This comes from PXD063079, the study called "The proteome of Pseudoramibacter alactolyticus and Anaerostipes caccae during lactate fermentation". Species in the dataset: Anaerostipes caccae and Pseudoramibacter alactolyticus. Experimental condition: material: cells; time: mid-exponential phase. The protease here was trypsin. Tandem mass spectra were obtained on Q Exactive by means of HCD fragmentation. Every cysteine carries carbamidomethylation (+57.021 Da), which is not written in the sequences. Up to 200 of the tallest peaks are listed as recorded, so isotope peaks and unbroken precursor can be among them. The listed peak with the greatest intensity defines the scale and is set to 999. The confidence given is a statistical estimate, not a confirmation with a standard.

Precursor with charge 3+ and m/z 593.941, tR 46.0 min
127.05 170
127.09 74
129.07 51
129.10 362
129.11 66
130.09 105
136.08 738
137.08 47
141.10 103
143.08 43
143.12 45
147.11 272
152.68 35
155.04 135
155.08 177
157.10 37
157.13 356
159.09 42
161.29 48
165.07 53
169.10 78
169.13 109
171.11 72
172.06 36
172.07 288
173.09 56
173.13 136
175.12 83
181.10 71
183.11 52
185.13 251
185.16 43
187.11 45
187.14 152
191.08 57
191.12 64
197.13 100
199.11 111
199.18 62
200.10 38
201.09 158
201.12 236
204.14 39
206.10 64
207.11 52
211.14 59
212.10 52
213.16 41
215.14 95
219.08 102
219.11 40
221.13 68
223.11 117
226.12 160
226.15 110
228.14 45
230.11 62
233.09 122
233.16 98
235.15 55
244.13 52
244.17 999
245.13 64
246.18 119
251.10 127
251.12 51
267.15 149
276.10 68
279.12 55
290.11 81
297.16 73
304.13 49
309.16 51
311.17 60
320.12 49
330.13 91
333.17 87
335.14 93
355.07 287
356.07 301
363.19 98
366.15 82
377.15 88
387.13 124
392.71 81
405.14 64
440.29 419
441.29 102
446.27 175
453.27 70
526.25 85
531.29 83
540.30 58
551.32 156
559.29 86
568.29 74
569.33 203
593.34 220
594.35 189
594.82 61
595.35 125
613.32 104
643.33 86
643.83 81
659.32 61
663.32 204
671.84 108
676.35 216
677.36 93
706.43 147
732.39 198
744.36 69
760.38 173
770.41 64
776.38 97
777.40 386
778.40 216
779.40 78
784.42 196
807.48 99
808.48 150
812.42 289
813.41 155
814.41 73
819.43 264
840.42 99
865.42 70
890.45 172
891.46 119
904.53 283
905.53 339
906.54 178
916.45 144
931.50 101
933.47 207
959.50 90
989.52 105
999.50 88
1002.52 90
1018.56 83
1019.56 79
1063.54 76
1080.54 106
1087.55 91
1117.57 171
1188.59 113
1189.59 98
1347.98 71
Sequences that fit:
- GNYSMFFNSYEPVPK (99%)
Mods: none; Elemental formula: C83H114N18O24S; Calculated mass: 1778.7974 Da; Matched intensity: 27%; Bond coverage: 10 of 14; Source protein: Elongation factor G (fusA, B0MHE9); Protein positions: 663-677; Protein's organism: Anaerostipes caccae; Neutral mass: 1778.801 Da
Assigned peaks: y1-18 = 129.10, y1-17 = 130.09, Y immonium = 136.08, Y immonium 13C = 137.08, y1 = 147.11, b2-17 = 155.04, b2 = 172.07, y2-18 = 226.15, y2 = 244.17, b3 = 335.14, internal SMF = 366.15, b4-17 = 405.14, y4 = 440.29, y4 13C = 441.29, y5-18 = 551.32, y5 = 569.33, y6 = 732.39, y7 = 819.43, y8-17 = 916.45, y8 = 933.47, y9 = 1080.54